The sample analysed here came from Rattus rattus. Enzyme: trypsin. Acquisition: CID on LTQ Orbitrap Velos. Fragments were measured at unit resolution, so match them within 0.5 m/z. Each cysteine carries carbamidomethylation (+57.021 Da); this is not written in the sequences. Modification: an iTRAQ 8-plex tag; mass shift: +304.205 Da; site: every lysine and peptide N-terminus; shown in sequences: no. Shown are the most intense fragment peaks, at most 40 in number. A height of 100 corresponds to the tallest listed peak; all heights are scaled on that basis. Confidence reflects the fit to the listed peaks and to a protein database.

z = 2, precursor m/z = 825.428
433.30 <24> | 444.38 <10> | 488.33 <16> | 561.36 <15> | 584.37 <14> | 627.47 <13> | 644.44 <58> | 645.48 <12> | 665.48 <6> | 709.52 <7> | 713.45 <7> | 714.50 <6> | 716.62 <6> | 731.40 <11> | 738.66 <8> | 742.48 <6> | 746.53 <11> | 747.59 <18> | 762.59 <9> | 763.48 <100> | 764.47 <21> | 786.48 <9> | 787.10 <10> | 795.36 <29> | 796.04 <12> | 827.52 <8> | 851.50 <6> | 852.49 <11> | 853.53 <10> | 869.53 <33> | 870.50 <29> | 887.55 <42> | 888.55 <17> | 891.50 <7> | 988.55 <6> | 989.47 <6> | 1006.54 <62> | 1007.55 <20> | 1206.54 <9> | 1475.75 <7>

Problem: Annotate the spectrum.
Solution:
b1	433.30
y3	444.38
b2	561.36
y5-NH3	627.47
y5	644.44
y5 iso1	645.48
b10²⁺	738.66
y6-NH3	742.48
b4-NH3	746.53
b4	763.48
b4 iso1	764.47
y7-H2O	869.53
y7	887.55
y7 iso1	888.55
b5	891.50
b6-H2O	988.55
b6	1006.54
b6 iso1	1007.55
b8	1206.54
b10	1475.75

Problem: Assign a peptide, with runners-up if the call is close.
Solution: QQSDQDAERLR
Estimated probability: 99%

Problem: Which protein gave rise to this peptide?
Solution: Plectin (Plec, P30427, Rattus norvegicus), residues 2579 to 2589.

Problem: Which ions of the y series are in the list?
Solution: y3, y5 and y7.